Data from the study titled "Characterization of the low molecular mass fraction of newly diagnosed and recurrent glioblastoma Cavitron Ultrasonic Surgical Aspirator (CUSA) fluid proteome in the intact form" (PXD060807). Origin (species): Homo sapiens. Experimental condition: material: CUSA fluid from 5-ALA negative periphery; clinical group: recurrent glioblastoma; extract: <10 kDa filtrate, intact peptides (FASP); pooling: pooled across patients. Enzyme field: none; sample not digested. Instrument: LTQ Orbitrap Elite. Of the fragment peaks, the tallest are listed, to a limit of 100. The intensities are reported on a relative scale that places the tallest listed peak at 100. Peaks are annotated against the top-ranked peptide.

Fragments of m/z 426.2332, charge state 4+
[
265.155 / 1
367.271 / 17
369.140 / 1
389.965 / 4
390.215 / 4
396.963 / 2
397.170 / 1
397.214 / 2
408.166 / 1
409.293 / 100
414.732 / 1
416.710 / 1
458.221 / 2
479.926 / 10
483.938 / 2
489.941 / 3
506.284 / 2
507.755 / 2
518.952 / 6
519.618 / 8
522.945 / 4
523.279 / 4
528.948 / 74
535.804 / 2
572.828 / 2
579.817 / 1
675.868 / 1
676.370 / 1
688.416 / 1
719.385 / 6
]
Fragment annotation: y2 = 265.155; b9++ = 458.221; b14+++ = 479.926; y14+++ = 489.941; b10++ = 507.755; y15+++ = 518.952; b15+++ = 528.948; y6 = 688.416; b14++ = 719.385
Interpretation: FSETGAGKHVPRAVFV, probability 90%
PTMs: none | Molecular formula: C78H120N22O21 | Mass error: +2.3 ppm | Bonds covered: 6 of 15 | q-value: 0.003 | Observed mass: 1700.904 Da | Residues the ladder does not order: E3-H9, P11-V14